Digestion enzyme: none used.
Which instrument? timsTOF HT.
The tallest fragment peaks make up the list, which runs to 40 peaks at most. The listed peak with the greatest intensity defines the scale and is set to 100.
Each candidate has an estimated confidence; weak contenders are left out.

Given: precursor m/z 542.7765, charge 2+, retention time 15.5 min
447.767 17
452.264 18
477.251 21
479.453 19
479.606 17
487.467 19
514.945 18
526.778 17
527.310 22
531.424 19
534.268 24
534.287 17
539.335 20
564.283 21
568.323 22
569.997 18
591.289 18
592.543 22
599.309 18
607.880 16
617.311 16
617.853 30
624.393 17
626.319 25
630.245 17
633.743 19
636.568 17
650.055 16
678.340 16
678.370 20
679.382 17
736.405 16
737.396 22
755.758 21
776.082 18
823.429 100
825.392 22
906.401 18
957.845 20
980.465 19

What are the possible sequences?
1. NFSGKYQLQ 99%

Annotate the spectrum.
679.382 (y(5)), 736.405 (y(6)), 823.429 (y(7)), 534.268 (b(5)), 825.392 (b(7))

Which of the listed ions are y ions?
y5, y6 and y7.

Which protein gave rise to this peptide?
Fatty acid-binding protein, liver (Fabp1, P12710), residues 2 to 10.